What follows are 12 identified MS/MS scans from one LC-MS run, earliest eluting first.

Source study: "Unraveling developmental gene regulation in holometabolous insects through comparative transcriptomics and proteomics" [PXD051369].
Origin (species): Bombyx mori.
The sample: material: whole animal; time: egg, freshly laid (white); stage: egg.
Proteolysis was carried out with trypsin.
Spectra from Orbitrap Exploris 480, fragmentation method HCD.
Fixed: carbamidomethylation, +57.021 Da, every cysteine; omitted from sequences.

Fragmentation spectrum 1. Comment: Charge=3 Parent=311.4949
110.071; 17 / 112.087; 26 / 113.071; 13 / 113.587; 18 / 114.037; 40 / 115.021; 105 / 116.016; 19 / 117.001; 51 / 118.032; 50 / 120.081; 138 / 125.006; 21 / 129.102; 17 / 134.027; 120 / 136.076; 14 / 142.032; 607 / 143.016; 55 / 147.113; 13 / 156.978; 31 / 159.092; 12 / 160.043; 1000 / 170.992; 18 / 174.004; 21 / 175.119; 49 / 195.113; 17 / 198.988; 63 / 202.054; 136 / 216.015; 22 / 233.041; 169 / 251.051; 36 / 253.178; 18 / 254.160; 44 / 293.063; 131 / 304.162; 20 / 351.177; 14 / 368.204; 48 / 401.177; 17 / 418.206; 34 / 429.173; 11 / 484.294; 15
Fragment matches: {"y1 +R": 175.119, "y2 +E": 304.162, "y3 +N": 418.206, "b2 +RP": 254.160, "b3 +N": 368.204, "y3-NH3": 401.177, "b3-NH3": 351.177, "Imm-R-NH3": 112.087, "Imm-F": 120.081}
Assignment: RPNFNER
Posterior probability: 90%
PTMs: none
Elemental formula: C39H61N15O12
Calculated mass: 931.4624 Da

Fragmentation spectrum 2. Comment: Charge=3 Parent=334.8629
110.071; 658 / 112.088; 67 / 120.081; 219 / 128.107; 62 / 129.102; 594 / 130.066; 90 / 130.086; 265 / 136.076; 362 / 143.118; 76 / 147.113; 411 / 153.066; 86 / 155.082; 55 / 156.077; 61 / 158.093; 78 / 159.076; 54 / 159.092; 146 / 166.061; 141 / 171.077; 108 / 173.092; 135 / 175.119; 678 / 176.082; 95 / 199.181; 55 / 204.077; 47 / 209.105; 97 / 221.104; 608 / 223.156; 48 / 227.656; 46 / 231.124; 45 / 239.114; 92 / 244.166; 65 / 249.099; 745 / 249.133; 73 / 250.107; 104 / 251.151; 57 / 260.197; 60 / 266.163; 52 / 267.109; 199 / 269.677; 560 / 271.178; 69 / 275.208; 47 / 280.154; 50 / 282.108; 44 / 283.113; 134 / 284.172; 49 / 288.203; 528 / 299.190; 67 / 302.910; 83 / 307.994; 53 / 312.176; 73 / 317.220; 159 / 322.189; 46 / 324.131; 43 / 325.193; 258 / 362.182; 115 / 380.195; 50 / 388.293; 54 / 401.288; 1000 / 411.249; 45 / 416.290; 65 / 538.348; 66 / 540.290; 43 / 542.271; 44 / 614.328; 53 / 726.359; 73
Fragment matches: {"y1 +K": 147.113, "y2 +L": 260.197, "y3 +G": 317.220, "y4 +V": 416.290, "b2 +KH": 266.163, "y1-H2O": 129.102, "y1-NH3": 130.086, "b7-NH3": 726.359, "Imm-H": 110.071, "Imm-Y": 136.076}
Assignment: KHTGYVGLK
Posterior probability: 99%
PTMs: none
Elemental formula: C46H75N13O12
Calculated mass: 1001.5658 Da

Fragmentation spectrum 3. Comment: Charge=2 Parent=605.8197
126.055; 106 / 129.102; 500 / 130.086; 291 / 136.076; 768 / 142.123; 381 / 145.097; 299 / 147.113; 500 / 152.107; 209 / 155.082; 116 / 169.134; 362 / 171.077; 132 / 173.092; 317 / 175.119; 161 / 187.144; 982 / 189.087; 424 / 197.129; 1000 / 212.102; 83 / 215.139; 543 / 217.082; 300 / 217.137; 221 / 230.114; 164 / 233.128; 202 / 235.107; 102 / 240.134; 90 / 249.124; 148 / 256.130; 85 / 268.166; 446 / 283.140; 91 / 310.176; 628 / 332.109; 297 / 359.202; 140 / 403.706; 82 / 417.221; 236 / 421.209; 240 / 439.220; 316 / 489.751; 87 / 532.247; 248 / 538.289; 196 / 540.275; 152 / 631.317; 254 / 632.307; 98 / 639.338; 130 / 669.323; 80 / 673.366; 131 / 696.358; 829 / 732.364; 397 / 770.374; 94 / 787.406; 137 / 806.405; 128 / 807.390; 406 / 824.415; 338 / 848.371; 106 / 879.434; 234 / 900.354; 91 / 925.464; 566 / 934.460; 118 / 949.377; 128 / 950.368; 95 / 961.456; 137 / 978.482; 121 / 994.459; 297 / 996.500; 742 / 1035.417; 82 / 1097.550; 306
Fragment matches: {"y1 +K": 147.113, "y2 +Y": 310.176, "y3 +E": 439.220, "y4 +V": 538.289, "y5 +T": 639.338, "y6 +G": 696.358, "y7 +Q": 824.415, "y8 +T": 925.464, "y9 +A": 996.500, "y10 +T": 1097.550, "b2 +LT": 215.139, "y1-H2O": 129.102, "y1-NH3": 130.086, "y3-H2O": 421.209, "y7-H2O": 806.405, "y7-NH3": 807.390, "y7-H2O²⁺": 403.706, "y9-H2O": 978.482, "y9-H2O²⁺": 489.751, "y10-H2O²⁺": 540.275, "b2-H2O": 197.129, "b3-H2O": 268.166, "a2": 187.144, "int. TA-CO": 145.097, "int. TA-H2O": 155.082, "int. TA": 173.092, "int. TQ-H2O": 212.102, "int. TQ": 230.114, "Imm-Y": 136.076}
Assignment: LTATQGTVEYK
Posterior probability: 99%
PTMs: none
Elemental formula: C53H87N13O19
Calculated mass: 1209.6241 Da
Further peaks fit a co-eluting peptide: SEDFTVDQNR, 2+, precursor 605.77. Ions: y1 175.119, b2 217.082, b3 332.109, y3 417.221, y4 532.247, y5 631.317, y6 732.364, y7 879.434, y8 994.459

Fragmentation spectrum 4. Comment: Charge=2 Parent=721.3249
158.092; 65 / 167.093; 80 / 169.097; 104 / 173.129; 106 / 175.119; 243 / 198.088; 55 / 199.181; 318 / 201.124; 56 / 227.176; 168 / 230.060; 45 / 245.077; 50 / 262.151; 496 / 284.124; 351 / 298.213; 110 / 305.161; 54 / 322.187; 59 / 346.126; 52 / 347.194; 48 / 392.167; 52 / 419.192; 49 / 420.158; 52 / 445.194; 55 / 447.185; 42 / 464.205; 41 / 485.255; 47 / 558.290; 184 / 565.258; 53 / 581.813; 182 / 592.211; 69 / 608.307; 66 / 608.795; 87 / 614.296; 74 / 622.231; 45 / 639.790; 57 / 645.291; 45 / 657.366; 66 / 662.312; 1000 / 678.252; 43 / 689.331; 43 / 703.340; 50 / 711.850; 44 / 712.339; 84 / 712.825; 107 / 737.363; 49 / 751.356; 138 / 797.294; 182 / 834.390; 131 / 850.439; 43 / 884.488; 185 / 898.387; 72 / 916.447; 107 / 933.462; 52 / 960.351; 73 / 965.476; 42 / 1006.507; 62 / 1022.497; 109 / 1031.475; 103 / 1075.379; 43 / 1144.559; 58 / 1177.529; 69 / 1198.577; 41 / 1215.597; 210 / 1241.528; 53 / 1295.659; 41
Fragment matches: {"y1 +R": 175.119, "y2 +F": 322.187, "y3 +Y": 485.255, "y4 +E": 614.296, "y5 +H": 751.356, "y6 +M(ox)": 898.387, "y9 +DEV": 1241.528, "b2 +VT": 201.124, "b4 +DE": 445.194, "y1-NH3": 158.092, "y2-NH3": 305.161, "y6-CH4SO": 834.390, "y7-CH4SO": 933.462, "y9-CH4SO": 1177.529, "a2": 173.129, "precursor-CH4SO²⁺": 689.331}
Assignment: VTDEVM(ox)HEYFR
Posterior probability: 99%
PTMs: oxidation on M6
Elemental formula: C63H92N16O21S
Calculated mass: 1440.6344 Da
Further peaks fit a co-eluting peptide: LIAIDSRDPNAEK, 2+, precursor 721.39. Ions: b2 227.176, b3 298.213, y3 347.194, y5 558.290, b8 884.488, y8 916.447, y9 1031.475, y10 1144.559, y11 1215.597, b12 1295.659

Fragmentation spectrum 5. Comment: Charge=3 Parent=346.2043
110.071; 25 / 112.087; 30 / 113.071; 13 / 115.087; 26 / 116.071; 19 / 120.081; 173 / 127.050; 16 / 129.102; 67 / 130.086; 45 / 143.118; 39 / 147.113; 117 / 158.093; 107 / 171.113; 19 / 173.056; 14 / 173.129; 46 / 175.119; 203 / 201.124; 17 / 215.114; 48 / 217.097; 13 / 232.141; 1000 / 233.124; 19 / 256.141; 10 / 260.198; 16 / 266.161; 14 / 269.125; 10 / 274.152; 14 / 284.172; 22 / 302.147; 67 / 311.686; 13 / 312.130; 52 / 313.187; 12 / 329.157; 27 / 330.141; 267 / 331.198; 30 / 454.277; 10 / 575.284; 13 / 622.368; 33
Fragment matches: {"y1 +K": 147.113, "y2 +H": 284.172, "y4 +AV": 454.277, "y6 +PA": 622.368, "y6²⁺": 311.686, "b2 +IG": 171.113, "y1-H2O": 129.102, "y1-NH3": 130.086, "y2-H2O": 266.161, "a2": 143.118, "Imm-H": 110.071}
Assignment: IGIMPAAVHK
Posterior probability: 90%
PTMs: none
Elemental formula: C47H81N13O11S
Calculated mass: 1035.5899 Da

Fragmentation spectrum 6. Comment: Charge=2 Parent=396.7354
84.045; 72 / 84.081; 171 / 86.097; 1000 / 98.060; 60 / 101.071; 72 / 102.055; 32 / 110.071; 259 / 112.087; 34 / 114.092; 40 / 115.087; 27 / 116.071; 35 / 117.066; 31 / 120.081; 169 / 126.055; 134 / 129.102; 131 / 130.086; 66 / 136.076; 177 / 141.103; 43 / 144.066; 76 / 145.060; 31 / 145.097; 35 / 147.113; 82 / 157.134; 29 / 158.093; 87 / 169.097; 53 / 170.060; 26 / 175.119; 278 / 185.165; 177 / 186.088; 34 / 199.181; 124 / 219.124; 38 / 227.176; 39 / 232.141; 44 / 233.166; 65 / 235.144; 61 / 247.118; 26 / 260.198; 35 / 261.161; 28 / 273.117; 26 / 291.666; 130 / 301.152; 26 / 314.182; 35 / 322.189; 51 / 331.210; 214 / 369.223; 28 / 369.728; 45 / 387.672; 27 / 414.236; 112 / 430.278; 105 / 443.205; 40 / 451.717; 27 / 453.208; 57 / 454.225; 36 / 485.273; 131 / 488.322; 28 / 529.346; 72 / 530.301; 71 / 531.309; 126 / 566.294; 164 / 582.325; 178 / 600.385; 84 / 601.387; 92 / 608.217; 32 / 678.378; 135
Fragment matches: {"y1 +K": 147.113, "y2 +I": 260.198, "b2 +SG": 145.060, "b3 +Q": 273.117, "y1-H2O": 129.102, "y1-NH3": 130.086, "a2": 117.066, "Imm-Q-NH3": 84.045, "Imm-K-NH3": 84.081, "Imm-L/I": 86.097, "Imm-Q": 101.071, "Imm-F": 120.081}
Assignment: SGQFLIK
Posterior probability: 85%
PTMs: none
Elemental formula: C37H61N9O10
Calculated mass: 791.4541 Da

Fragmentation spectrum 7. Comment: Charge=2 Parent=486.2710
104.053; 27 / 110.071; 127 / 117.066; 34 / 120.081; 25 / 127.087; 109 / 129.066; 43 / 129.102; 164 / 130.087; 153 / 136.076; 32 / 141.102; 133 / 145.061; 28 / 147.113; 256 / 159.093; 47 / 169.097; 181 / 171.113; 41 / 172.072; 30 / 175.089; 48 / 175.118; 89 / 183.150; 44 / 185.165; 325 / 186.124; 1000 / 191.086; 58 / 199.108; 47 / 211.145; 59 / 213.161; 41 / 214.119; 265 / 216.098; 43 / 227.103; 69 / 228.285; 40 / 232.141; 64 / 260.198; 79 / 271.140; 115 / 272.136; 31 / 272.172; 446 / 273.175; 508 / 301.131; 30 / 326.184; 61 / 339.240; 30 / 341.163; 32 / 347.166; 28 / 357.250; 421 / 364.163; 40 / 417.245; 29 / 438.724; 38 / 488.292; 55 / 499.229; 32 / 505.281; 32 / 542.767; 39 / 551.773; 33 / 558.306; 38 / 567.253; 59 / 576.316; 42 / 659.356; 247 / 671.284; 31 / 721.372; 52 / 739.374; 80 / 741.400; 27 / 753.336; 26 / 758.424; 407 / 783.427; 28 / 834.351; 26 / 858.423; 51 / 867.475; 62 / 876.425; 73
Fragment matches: {"y1 +K": 147.113, "y2 +L": 260.198, "y3 +P": 357.250, "y4 +M": 488.292, "y6 +GN": 659.356, "y7 +V": 758.424, "b2 +NV": 214.119, "y1-H2O": 129.102, "y1-NH3": 130.087, "y3-H2O": 339.240, "y7-NH3": 741.400, "a2": 186.124, "int. GN": 172.072, "int. PL-CO": 183.150, "int. PL": 211.145, "int. VGN": 271.140, "Imm-M": 104.053}
Assignment: NVVGNMPLK
Posterior probability: 99%
PTMs: none
Elemental formula: C42H74N12O12S
Calculated mass: 970.5270 Da

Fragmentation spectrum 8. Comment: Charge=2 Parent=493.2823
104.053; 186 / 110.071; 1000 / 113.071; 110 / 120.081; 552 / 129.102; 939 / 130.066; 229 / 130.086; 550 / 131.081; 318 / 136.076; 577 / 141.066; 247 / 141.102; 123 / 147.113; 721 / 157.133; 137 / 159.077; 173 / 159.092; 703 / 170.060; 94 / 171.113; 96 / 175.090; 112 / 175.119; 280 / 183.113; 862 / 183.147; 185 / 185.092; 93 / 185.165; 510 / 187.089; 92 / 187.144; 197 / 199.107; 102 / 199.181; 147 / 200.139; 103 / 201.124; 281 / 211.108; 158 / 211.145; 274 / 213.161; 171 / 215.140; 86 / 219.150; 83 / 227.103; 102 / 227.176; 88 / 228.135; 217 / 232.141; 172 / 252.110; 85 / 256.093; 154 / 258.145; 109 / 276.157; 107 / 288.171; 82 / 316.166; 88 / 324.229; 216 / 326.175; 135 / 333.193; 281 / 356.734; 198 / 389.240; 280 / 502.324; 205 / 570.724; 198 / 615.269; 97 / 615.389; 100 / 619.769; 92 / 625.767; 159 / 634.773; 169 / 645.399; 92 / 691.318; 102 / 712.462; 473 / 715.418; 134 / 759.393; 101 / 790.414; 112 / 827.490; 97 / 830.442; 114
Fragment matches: {"y1 +K": 147.113, "y2 +E": 276.157, "y3 +L": 389.240, "y4 +I": 502.324, "y6 +PL": 712.462, "y6²⁺": 356.734, "y7 +D": 827.490, "b2 +AS": 159.077, "y1-H2O": 129.102, "y1-NH3": 130.086, "y2-H2O": 258.145, "b2-H2O": 141.066, "b3-H2O": 256.093, "a2": 131.081, "int. PLI": 324.229}
Assignment: ASDPLILEK
Posterior probability: 99%
PTMs: none
Elemental formula: C44H76N10O15
Calculated mass: 984.5492 Da

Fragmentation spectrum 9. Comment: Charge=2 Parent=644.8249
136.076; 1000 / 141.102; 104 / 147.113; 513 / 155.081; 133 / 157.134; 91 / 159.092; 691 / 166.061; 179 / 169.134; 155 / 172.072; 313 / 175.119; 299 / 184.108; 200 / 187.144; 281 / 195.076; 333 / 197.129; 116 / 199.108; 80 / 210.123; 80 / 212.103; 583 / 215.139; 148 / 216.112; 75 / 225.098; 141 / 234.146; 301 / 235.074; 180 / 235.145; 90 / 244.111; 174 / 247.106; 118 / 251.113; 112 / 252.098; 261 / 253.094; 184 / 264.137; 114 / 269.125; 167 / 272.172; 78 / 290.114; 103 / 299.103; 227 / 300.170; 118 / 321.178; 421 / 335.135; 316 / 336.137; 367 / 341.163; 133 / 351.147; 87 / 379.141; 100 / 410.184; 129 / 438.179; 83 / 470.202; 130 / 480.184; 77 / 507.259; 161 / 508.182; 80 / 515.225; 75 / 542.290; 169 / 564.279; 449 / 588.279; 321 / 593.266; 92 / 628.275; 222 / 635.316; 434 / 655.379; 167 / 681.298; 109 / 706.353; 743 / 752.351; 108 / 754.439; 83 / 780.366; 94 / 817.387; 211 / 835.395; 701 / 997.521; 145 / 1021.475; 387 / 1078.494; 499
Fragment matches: {"y1 +R": 175.119, "y4 +HMV": 542.290, "y5 +L": 655.379, "y6 +V": 754.439, "y8 +DQ": 997.521, "a2": 264.137, "Imm-Y": 136.076}
Assignment: QYDQVLHMVR
Posterior probability: 90%
PTMs: none
Elemental formula: C56H89N17O16S
Calculated mass: 1287.6394 Da

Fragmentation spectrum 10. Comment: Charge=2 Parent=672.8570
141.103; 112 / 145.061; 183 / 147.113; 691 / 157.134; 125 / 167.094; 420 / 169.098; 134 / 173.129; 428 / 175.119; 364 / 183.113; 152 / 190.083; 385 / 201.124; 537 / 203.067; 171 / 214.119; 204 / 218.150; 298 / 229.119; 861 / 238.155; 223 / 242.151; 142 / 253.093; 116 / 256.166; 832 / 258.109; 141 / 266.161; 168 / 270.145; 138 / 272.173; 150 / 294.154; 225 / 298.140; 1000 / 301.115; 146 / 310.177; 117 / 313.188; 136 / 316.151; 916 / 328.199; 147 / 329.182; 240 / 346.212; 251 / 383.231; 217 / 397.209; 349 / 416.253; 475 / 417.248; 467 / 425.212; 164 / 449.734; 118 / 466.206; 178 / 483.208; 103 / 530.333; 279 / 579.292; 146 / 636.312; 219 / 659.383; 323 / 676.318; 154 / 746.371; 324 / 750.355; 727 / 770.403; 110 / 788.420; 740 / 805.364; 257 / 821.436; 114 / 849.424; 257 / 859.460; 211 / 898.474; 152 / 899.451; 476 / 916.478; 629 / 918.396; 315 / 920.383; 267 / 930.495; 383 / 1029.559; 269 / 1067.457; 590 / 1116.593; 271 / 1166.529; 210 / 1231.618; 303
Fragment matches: {"y1 +K": 147.113, "y2 +A": 218.150, "y3 +Q": 346.212, "y4 +A": 417.248, "y5 +L": 530.333, "y7 +EE": 788.420, "y8 +Q": 916.478, "y9 +L": 1029.559, "y10 +S": 1116.593, "y11 +D": 1231.618, "b2 +ID": 229.119, "b3 +S": 316.151, "y3-H2O": 328.199, "y3-NH3": 329.182, "y7-H2O": 770.403, "y8-H2O": 898.474, "y8-NH3": 899.451, "y8-H2O²⁺": 449.734, "b3-H2O": 298.140, "a2": 201.124, "int. DS": 203.067, "int. LQ": 242.151, "int. QE": 258.109, "int. LAQ": 313.188}
Assignment: IDSLQEELAQAK
Posterior probability: 99%
PTMs: none
Elemental formula: C57H97N15O22
Calculated mass: 1343.6933 Da

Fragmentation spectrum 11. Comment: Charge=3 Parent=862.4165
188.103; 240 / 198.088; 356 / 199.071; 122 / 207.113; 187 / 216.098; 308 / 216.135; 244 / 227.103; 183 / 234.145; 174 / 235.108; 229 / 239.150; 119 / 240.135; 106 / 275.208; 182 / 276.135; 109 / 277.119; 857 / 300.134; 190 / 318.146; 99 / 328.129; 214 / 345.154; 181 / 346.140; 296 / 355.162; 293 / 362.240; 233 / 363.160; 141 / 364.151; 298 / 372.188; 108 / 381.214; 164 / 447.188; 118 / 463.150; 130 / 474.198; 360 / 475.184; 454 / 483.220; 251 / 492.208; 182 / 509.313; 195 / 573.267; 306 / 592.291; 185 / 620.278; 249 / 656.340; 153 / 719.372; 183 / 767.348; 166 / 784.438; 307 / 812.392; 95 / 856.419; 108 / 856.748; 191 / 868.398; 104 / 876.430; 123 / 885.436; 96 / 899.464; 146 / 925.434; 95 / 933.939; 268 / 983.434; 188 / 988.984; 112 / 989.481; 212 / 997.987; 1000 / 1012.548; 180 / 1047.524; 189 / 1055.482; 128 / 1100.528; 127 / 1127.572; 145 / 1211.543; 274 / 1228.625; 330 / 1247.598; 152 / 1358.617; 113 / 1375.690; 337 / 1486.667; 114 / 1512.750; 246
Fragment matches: {"y2 +KK": 275.208, "y3 +S": 362.240, "y4 +F": 509.313, "y6 +FQ": 784.438, "y7 +D": 899.464, "y8 +L": 1012.548, "y9 +D": 1127.572, "y10 +T": 1228.625, "y11 +F": 1375.690, "y12 +H": 1512.750, "y16²⁺": 997.987, "y17²⁺ +V": 1047.524, "b2 +QS": 216.098, "b4 +FE": 492.208, "y13-NH3²⁺": 812.392, "y14-NH3²⁺": 876.430, "y16-H2O²⁺": 988.984, "y16-NH3²⁺": 989.481, "b2-H2O": 198.088, "b2-NH3": 199.071, "b3-H2O": 345.154, "b3-NH3": 346.140, "b4-H2O": 474.198, "b4-NH3": 475.184, "b5-H2O": 573.267, "b9-H2O": 1055.482, "a2": 188.103, "precursor-H2O³⁺": 856.419, "precursor-NH3³⁺": 856.748, "int. SF-CO": 207.113, "int. SK": 216.135, "int. PE": 227.103, "int. SF": 235.108, "int. FQ": 276.135, "int. FE": 277.119, "int. PEQ": 355.162, "int. SFE": 364.151, "int. PEQQ": 483.220, "int. PEQQH": 620.278, "int. PEQQHF": 767.348}
Assignment: QSFEVPEQQHFTDLDFQFSKK
Posterior probability: 99%
PTMs: none
Elemental formula: C118H169N29O37
Calculated mass: 2584.2234 Da

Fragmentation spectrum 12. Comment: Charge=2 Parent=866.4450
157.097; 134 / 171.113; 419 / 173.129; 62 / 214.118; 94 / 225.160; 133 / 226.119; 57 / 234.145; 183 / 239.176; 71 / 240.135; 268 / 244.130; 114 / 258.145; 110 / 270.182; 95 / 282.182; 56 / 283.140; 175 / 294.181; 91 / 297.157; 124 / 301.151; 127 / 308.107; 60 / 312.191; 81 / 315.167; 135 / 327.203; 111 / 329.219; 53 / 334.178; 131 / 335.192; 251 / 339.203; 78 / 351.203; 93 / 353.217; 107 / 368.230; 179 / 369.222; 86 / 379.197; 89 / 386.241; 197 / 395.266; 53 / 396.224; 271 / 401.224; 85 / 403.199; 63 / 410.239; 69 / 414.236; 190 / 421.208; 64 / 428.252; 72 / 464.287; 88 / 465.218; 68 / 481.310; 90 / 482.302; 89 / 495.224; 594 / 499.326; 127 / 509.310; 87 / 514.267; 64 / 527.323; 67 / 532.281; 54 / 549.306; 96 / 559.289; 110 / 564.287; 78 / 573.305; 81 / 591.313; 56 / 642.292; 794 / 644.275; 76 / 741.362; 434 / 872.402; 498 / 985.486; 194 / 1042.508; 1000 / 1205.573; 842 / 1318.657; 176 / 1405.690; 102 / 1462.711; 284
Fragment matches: {"y2 +SK": 234.145, "y3 +T": 335.192, "y4 +C": 495.224, "y5 +F": 642.292, "y6 +V": 741.362, "y7 +M": 872.402, "y8 +L": 985.486, "y9 +G": 1042.508, "y10 +Y": 1205.573, "y11 +L": 1318.657, "y12 +S": 1405.690, "y13 +G": 1462.711, "b2 +IG": 171.113, "b3 +V": 270.182, "b4 +G": 327.203, "b5 +S": 414.236, "b6 +L": 527.323, "b5-H2O": 396.224, "b6-H2O": 509.310, "a5": 386.241, "a6": 499.326, "int. GV": 157.097, "int. GVG": 214.118, "int. VGS-H2O": 226.119, "int. GSL-H2O": 240.135, "int. VGS": 244.130, "int. GSL": 258.145, "int. GVGS": 301.151, "int. FC": 308.107, "int. LYG": 334.178, "int. GLMV": 401.224, "int. GSLY": 421.208, "int. YGLM": 465.218}
Assignment: IGVGSLYGLMVFCTSK
Posterior probability: 99%
PTMs: only the fixed ones
Elemental formula: C78H126N18O22S2
Calculated mass: 1730.8736 Da